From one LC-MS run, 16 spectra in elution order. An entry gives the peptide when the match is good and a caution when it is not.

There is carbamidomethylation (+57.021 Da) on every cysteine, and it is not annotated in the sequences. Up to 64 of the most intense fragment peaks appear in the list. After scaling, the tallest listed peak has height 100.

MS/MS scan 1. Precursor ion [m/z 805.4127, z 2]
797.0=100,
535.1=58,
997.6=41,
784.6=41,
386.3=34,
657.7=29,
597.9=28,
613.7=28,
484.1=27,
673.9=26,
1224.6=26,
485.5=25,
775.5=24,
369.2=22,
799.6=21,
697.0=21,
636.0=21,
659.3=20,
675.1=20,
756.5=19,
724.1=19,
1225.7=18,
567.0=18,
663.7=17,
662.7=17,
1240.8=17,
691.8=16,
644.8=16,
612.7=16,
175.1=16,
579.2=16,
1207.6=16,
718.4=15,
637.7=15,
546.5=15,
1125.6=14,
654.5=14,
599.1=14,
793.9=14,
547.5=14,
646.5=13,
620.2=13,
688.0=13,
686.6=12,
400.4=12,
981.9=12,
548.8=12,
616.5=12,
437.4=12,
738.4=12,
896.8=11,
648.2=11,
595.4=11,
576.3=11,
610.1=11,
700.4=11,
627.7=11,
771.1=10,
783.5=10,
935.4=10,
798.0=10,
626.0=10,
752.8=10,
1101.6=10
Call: AAARNEGQAAANVPNR
Confidence: 99%
Not ruled out: none found
Intensity explained: 20%
Protein: 1,4-alpha-glucan branching enzyme GlgB (glgB, A0A1S1PA53)
Measured neutral mass: 1608.811 Da
Labelled peaks: y1 175.1; y3-NH3 369.2; y3 386.3; y4 485.5; b6-H2O 595.4; y10 997.6; b12 1125.6; b13-NH3 1207.6; b13 1224.6; b13 isotope 1225.7; y12 1240.8

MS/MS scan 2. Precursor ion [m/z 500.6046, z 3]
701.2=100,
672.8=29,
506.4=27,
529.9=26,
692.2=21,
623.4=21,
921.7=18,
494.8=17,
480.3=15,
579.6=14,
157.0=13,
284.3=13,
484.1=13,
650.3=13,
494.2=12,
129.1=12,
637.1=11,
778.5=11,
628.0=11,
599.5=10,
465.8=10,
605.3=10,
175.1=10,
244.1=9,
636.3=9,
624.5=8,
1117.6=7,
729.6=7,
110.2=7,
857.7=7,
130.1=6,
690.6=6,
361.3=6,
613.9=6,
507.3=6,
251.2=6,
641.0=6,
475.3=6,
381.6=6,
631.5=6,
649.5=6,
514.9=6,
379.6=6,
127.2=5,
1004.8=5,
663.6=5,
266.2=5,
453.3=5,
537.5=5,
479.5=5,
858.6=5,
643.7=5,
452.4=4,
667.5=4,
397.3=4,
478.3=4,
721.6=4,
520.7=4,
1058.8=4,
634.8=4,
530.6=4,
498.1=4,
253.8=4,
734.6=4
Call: VGGEVHGLQPELHK
Confidence: 99%
Not ruled out: none found
Intensity explained: 48%
Measured neutral mass: 1498.792 Da
Labelled peaks: imm. H 110.2; a2 or y1-H2O 129.1; b2 157.0; y2-H2O 266.2; y2 284.3; y3 397.3; prec-H2O+++ 494.8; y9++ 529.9; y10++ 579.6; y5 623.4; y5 isotope 624.5; b7 636.3; y12++ 672.8; y13-H2O++ 692.2; y13++ 701.2; y8 921.7; y9 1058.8

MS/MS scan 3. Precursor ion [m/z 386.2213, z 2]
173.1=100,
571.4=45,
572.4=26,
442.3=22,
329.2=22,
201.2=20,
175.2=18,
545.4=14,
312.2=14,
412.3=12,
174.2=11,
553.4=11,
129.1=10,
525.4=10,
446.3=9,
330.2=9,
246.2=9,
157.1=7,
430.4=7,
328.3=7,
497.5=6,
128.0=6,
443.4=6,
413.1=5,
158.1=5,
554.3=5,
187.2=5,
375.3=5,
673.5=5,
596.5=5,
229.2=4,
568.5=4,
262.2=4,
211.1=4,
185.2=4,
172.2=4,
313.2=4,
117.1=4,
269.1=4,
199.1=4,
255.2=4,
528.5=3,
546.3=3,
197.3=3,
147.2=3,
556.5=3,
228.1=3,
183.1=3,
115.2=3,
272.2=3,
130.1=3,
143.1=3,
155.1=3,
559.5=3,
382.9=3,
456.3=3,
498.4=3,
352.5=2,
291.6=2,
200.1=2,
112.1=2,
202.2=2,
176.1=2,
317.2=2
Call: TVELPGR
Confidence: 95%
Not ruled out: none found
Intensity explained: 49%
Measured neutral mass: 770.428 Da
Labelled peaks: a2 173.1; y1 175.2; b2-H2O 183.1; b2 201.2; b3-H2O or y3-NH3 312.2; y3 329.2; b3 330.2; y4 442.3; y5-H2O 553.4; y5 571.4

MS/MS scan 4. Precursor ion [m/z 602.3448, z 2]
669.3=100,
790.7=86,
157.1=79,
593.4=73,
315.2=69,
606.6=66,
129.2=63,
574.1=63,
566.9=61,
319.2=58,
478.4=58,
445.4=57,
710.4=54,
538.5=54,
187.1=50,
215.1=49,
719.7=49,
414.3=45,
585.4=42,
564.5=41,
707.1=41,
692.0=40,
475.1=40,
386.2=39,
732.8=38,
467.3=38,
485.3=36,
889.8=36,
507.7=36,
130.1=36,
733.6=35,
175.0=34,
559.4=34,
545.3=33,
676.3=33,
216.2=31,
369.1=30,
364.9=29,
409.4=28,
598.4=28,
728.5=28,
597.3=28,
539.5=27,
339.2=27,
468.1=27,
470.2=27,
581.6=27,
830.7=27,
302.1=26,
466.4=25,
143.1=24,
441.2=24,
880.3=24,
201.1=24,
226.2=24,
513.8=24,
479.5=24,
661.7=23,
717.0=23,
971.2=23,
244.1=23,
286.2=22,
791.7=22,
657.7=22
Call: AGGEVAIKGFVR
Confidence: 99%
Not ruled out: none found
Intensity explained: 35%
Protein: Elongation factor Ts (tsf, A9W4G4)
Measured neutral mass: 1202.675 Da
Labelled peaks: b2 129.2; b4 315.2; b5 414.3; y8++ 445.4; b6-H2O 467.3; y4 478.4; y4 isotope 479.5; b6 485.3; y10++ 538.5; y11++ 566.9; prec-H2O++ 593.4; b7 598.4; y5 606.6; y6 719.7; y7 790.7; y7 isotope 791.7; y8 889.8

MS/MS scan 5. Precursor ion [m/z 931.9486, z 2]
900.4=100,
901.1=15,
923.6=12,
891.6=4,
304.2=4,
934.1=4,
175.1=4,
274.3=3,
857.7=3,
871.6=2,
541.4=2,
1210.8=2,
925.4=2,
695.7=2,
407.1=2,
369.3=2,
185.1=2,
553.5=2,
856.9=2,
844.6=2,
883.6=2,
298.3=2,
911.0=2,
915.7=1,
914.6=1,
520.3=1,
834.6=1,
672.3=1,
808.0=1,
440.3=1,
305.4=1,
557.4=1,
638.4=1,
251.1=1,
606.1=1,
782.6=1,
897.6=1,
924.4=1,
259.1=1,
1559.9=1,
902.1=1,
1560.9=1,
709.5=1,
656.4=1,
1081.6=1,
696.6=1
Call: ALLAIANDESREM[Oxidation]EER
Confidence: 90%
Not ruled out: none found
Intensity explained: 5%
Protein: Small ribosomal subunit protein uS14 (rpsN, A9W4S7)
Measured neutral mass: 1861.883 Da
Labelled peaks: y1 175.1; y2 304.2; y8++ 541.4

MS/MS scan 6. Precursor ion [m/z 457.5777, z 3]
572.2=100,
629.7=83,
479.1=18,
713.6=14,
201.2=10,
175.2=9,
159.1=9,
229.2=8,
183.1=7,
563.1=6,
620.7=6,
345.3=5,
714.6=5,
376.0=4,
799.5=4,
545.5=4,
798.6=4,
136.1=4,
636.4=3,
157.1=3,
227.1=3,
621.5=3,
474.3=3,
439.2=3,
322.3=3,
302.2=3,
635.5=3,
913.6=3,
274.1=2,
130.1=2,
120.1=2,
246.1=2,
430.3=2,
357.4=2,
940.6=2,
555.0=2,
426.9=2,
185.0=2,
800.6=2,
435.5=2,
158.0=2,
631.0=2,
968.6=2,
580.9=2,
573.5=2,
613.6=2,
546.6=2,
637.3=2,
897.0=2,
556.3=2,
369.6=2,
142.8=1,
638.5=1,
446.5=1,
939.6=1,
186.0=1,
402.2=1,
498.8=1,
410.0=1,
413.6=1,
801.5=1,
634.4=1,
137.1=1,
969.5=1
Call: IDWSRPAAEVAR
Confidence: 99%
Not ruled out: none found
Intensity explained: 70%
Measured neutral mass: 1369.711 Da
Labelled peaks: y1-H2O 157.1; imm. W 159.1; y1 175.2; a2 201.2; b2 229.2; y2 246.1; y3 345.3; y7++ 357.4; y9++ 479.1; y5 545.5; y5 isotope 546.6; y10++ 572.2; y11++ 629.7; y7 713.6; y7 isotope 714.6

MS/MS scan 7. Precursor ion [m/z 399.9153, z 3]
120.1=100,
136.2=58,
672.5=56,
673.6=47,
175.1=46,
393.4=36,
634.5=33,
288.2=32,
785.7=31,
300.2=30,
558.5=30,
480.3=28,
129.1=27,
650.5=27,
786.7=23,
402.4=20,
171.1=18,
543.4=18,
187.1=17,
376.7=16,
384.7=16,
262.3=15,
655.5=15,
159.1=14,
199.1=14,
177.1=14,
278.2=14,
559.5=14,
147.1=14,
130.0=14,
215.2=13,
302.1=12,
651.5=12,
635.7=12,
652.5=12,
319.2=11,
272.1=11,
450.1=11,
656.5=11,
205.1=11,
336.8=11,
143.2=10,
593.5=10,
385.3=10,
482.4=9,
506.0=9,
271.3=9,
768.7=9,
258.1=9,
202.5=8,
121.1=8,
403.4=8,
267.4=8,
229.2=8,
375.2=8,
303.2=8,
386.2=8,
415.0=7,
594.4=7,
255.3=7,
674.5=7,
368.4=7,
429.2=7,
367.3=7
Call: IGEILNGVVKR
Confidence: 99%
Not ruled out: none found
Intensity explained: 29%
Protein: Transcription termination/antitermination protein NusA (nusA, A0A2N9AQV6)
Measured neutral mass: 1196.724 Da
Labelled peaks: a2 143.2; b2 171.1; y1 175.1; y5+++ 187.1; b3 300.2; y6++ 336.8; y3-NH3 or a4 385.3; y7++ 393.4; y3 402.4; y8++ 450.1; y5 558.5; y5 isotope 559.5; y6 672.5; y7 785.7

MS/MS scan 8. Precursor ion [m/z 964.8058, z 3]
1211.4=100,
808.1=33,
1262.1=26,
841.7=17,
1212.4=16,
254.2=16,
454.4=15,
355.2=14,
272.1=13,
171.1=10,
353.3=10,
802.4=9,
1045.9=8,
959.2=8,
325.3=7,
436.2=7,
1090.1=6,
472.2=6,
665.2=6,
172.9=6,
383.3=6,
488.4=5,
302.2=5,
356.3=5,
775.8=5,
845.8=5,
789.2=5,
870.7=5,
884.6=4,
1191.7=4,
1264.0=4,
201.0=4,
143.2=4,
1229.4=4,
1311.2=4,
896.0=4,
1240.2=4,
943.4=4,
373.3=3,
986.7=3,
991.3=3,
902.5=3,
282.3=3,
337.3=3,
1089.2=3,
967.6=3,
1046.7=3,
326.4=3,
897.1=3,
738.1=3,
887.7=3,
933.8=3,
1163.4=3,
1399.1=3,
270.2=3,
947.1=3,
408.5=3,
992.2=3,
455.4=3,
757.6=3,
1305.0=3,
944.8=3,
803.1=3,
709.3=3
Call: VATVTPFSNNATICSYPRPNVDNQAR
Confidence: 99%
Not ruled out: none found
Intensity explained: 58%
Measured neutral mass: 2891.396 Da
Labelled peaks: a2 143.2; b2 171.1; b3-H2O 254.2; b3 272.1; y5++ 302.2; b4-H2O 353.3; b5-H2O 454.4; b5-H2O isotope 455.4; b5 472.2; y4 488.4; y21+++ 808.1; y22+++ 841.7; y15++ 896.0; y18++ 1045.9; y19++ 1089.2; y21++ 1211.4; y22++ 1262.1; y23++ 1311.2

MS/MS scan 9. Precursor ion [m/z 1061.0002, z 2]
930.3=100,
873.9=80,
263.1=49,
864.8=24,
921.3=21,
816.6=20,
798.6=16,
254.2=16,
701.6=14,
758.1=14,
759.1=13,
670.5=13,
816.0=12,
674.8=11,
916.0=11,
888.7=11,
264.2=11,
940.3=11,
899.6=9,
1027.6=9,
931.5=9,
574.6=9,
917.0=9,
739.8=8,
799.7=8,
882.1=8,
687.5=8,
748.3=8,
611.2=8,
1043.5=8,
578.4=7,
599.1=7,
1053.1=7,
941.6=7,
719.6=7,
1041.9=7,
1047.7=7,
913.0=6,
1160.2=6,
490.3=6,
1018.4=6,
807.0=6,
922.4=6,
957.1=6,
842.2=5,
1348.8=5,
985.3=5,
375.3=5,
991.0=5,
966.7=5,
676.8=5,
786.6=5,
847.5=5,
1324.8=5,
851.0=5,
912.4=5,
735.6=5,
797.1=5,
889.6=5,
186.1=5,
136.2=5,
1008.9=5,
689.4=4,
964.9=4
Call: RPSSGGGAKPNYDLDDDIPF
Confidence: 90%
Not ruled out: none found
Intensity explained: 42%
Protein: Single-stranded DNA-binding protein (ssb, A0A2N9AS97)
Measured neutral mass: 2119.986 Da
Labelled peaks: imm. Y 136.2; b2 254.2; y2 263.1; b8 670.5; b9 798.6; b9 isotope 799.7; b16++ 816.0; y16++ 847.5; b17++ 873.9; y17-H2O++ 882.1; b18++ 930.3

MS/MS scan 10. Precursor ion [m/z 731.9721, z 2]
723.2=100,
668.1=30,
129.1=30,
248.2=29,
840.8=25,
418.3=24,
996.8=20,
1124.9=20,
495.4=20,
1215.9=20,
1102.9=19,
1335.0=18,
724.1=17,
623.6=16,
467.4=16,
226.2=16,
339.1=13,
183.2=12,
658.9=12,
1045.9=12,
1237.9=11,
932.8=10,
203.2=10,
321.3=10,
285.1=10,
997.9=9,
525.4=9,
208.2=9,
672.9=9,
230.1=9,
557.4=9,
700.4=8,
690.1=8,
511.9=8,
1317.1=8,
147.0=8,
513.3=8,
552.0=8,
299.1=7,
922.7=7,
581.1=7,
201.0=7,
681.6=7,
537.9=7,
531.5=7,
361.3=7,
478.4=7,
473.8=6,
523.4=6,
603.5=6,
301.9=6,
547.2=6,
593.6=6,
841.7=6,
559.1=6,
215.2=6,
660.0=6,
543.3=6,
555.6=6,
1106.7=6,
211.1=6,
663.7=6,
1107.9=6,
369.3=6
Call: KPIQGVPVLLGITK
Confidence: 99%
Not ruled out: none found
Intensity explained: 59%
Protein: DNA-directed RNA polymerase subunit beta' (rpoC, A9W8N9)
Measured neutral mass: 1461.930 Da
Labelled peaks: y1 147.0; b2-H2O 208.2; b2 226.2; y2 248.2; b3-H2O 321.3; y3 361.3; y4 418.3; b4 467.4; y5 531.5; b11++ 552.0; b6 623.6; y13++ 668.1; prec-H2O++ 723.2; y8 840.8; y8 isotope 841.7; y9-NH3 922.7; b9 932.8; y10 996.8; y10 isotope 997.9; b10 1045.9; b11 1102.9; y11-H2O 1106.7; y11 1124.9; b12 1215.9; y12 1237.9; b13 1317.1; y13 1335.0

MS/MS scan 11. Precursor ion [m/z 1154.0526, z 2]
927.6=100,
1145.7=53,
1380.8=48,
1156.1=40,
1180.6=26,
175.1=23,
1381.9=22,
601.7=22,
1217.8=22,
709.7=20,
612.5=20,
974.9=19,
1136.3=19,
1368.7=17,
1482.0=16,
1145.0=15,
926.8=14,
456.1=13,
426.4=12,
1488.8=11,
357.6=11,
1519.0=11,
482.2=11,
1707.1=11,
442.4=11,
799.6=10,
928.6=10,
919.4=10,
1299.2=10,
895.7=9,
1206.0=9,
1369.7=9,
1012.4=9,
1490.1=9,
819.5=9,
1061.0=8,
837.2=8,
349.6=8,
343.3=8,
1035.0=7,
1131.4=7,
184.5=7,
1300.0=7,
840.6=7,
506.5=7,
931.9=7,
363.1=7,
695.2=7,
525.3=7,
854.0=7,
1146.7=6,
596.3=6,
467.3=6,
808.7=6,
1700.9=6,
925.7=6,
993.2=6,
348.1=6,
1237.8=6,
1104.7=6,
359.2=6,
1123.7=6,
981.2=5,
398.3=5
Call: [Gln->pyro-Glu]-QRYGLPNDYPMVAPNYAAQR
Confidence: 90%
Not ruled out: none found
Intensity explained: 34%
Protein: MucR family transcriptional regulator (BK022_02285, A0A1S1PA01)
Measured neutral mass: 2306.091 Da
Labelled peaks: y1 175.1; b12++ 709.7; y7 819.5; y15++ 854.0; b8 927.6; b8 isotope 928.6; prec-H2O++ 1145.0; y11 1217.8; y12 1380.8; y12 isotope 1381.9; b13 1488.8; y15 1707.1

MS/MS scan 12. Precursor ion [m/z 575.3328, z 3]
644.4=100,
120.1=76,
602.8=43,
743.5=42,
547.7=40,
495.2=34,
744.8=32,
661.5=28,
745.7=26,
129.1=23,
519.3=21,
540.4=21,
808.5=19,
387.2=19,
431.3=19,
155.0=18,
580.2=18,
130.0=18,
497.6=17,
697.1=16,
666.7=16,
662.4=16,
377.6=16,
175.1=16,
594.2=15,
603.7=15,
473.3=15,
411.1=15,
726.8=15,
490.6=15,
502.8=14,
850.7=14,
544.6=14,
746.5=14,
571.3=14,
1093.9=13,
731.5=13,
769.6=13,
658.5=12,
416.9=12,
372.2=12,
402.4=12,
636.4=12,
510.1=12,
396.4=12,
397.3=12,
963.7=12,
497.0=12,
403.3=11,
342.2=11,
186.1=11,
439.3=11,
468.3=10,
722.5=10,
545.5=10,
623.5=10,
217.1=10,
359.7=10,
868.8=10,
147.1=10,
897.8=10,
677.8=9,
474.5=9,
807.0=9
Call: AGTALIAGVGGIVGNNLAR
Confidence: 90%
Not ruled out: none found
Intensity explained: 17%
Measured neutral mass: 1722.977 Da
Labelled peaks: b2 129.1; y1 175.1; y4 473.3; y6 644.4; y7 743.5

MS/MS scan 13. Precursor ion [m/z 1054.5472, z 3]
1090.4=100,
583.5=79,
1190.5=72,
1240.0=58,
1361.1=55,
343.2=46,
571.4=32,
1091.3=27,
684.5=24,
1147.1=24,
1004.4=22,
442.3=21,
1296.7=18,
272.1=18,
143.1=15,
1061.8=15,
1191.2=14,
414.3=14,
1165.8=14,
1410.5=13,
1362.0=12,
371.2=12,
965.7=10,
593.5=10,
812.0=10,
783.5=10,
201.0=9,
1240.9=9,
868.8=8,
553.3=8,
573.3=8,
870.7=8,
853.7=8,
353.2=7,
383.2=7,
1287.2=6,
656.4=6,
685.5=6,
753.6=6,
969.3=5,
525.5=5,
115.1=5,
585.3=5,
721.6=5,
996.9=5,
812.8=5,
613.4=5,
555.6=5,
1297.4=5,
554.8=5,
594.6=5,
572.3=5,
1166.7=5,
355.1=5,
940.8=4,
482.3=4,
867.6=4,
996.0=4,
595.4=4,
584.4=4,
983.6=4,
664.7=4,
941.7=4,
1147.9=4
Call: AAEAVEIVSIGDAAEIRDSVPGAEFAPHLAR
Confidence: 99%
Not ruled out: none found
Intensity explained: 72%
Measured neutral mass: 3160.620 Da
Labelled peaks: a2 115.1; b2 143.1; b3 272.1; b4 343.2; a5 414.3; b5 442.3; b6-H2O 553.3; b6 571.4; b6 isotope 572.3; y11++ 583.5; y5 593.5; y5 isotope 594.6; a7 656.4; b7 684.5; b7 isotope 685.5; b8 783.5; y15++ 812.0; y16++ 868.8; b9 870.7; b10 983.6; y19++ 1004.4; y20++ 1061.8; y21++ 1090.4; y11 1165.8; y11 isotope 1166.7; y23++ 1190.5; y24++ 1240.0; y26++ 1361.1; y27++ 1410.5

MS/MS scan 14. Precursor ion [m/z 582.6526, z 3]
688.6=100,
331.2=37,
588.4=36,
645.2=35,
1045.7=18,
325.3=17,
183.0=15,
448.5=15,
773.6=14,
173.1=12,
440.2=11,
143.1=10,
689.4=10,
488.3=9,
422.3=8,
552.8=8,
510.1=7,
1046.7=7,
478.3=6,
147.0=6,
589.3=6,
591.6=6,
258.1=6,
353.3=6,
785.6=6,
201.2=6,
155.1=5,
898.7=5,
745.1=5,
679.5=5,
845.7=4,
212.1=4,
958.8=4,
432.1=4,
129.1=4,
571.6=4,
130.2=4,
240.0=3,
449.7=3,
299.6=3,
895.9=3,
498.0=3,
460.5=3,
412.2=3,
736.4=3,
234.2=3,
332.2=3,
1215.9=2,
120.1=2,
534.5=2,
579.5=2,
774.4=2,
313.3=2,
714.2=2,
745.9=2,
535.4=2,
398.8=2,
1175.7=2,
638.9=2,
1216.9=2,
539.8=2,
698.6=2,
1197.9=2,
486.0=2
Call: EAGLSLAELRDLFPSK
Confidence: 99%
Not ruled out: none found
Intensity explained: 60%
Protein: Putative transcriptional regulator, TetR family (KEC54_21235, A0A1P8QQF8)
Measured neutral mass: 1744.936 Da
Labelled peaks: imm. F 120.1; y1-H2O 129.1; y1 147.0; a2 173.1; b2-H2O 183.0; b2 201.2; y2 234.2; b3 258.1; y3 331.2; b5-H2O 440.2; y4 478.3; y8++ 488.3; y9++ 552.8; y10++ 588.4; y11++ 645.2; y12++ 688.6; y13++ 745.1; y14++ 773.6; y10 1175.7

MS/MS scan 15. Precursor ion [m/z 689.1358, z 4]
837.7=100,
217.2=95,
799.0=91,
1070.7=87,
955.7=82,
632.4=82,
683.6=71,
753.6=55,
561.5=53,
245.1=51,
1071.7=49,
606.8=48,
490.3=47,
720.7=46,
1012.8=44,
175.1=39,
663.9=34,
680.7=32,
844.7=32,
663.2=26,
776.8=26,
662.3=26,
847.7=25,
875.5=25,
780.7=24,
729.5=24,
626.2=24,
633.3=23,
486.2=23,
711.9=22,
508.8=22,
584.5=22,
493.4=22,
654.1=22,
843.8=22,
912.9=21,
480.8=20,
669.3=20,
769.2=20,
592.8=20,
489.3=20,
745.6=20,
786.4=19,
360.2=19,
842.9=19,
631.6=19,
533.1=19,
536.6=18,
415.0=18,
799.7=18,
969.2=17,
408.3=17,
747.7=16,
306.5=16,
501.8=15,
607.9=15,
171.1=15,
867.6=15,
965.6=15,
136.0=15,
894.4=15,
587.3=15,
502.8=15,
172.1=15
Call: MIDPARPLALVAGAGHLPELVAASLDR
Confidence: 90%
Not ruled out: none found
Intensity explained: 43%
Protein: UDP-2,3-diacylglucosamine diphosphatase LpxI (lpxI, A0AAX3WGN0)
Measured neutral mass: 2752.514 Da
Labelled peaks: y1 175.1; a2 217.2; b2 245.1; b3 360.2; y4 490.3; y5 561.5; y6 632.4; y6 isotope 633.3; y15++ 753.6; b16++ 786.4; y24+++ 799.0; b17++ 842.9; y8 844.7; b8 894.4; b19++ 955.7; b9 965.6; y10 1070.7; y10 isotope 1071.7

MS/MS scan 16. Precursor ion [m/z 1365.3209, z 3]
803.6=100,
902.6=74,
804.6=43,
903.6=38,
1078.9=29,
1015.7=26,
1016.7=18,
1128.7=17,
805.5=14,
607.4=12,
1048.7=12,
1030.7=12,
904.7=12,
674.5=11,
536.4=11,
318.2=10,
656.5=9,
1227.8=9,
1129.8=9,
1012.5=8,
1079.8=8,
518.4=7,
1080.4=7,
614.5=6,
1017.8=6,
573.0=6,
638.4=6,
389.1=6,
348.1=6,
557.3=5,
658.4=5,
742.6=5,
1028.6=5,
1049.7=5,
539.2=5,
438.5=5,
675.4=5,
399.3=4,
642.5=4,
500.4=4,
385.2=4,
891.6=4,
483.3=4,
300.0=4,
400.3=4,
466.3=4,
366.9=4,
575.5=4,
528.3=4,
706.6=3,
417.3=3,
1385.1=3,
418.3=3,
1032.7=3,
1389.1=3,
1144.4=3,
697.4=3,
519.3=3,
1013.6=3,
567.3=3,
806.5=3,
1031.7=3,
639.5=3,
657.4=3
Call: TTDVTGVCTLPEGTEM[Oxidation]VMPGDNVTMDVVLIVPVAMEEK
Confidence: 50%
Not ruled out: TTDVTGVCTLPEGTEMVM[Oxidation]PGDNVTMDVVLIVPVAMEEK (prob. 30%); TTDVTGVCTLPEGTEMVMPGDNVTM[Oxidation]DVVLIVPVAMEEK (prob. 5%)
Positional isomers that this scan does not fully resolve.
Measured neutral mass: 4092.941 Da
Labelled peaks (best match): b3 318.2; b4-H2O 399.3; b4 417.3; b5-H2O 500.4; y4 536.4; b6-H2O 557.3; b6 575.5; y5 607.4; y11++ 614.5; b7-H2O 656.5; b7-H2O isotope 657.4; b7 674.5; b7 isotope 675.4; y7 803.6; y7 isotope 804.6; y8 902.6; y8 isotope 903.6; y9 1015.7; y9 isotope 1016.7; b10 1048.7; b10 isotope 1049.7; y20++ 1078.9; y10 1128.7; y10 isotope 1129.8; y11 1227.8

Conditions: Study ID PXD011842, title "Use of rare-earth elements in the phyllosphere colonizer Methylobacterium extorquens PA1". The sample under study is from Methylorubrum extorquens PA1. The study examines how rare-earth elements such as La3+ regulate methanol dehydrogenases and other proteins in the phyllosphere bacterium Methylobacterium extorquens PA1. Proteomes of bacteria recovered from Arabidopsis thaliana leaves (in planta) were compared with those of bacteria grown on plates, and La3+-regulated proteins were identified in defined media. The sample: strain: PA1; material: bacterial cells. Digest: trypsin. Recorded with HCD fragmentation (instrument: Orbitrap Fusion). Fragments were measured at unit resolution, so match them within 0.5 m/z.